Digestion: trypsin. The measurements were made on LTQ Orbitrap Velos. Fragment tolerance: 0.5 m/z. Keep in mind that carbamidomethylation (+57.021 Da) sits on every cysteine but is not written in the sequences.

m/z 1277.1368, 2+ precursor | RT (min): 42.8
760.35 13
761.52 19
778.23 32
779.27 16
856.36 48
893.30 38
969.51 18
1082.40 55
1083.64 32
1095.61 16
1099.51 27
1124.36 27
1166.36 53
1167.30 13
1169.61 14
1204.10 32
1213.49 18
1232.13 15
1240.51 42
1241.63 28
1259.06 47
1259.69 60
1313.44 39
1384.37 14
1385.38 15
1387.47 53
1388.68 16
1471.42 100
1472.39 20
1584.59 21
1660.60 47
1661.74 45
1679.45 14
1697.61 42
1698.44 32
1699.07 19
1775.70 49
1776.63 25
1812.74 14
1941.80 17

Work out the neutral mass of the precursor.
The expression (m/z − 1.00728) × 2 evaluates to 2552.259 Da.

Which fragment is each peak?
778.23 y6, 893.30 y7 +D, 1166.36 y10 +GTD, 1313.44 y11 +F, 1384.37 y12 +A, 1471.42 y13 +S, 1584.59 y14 +I, 1697.61 y15 +L, 1812.74 y16 +D, 1941.80 y17 +E, 1099.51 y19 2+ +KK, 856.36 b8, 969.51 b9 +L, 1082.40 b10 +I, 1169.61 b11 +S, 1240.51 b12 +A, 1387.47 b13 +F, 1660.60 b16 +GTD, 1775.70 b17 +D, 1124.36 b21 2+, 1204.10 b22 2+ +C, 779.27 y6 M+1, 1167.30 y10 M+1, 1241.63 b12 M+1, 1472.39 y13 M+1, 1661.74 b16 M+1, 1698.44 y15 M+1, 1776.63 b17 M+1

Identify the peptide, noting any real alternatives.
GQVAKKEDLISAFGTDDQTEICK
Assignment confidence: 99%

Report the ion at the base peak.
Ion y13 is the peak at m/z 1471.42: the last 13 residues (SAFGTDDQTEICK), charge 1+.

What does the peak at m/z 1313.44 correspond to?
m/z 1313.44 = y11; the last 11 residues (FGTDDQTEICK), charge 1+.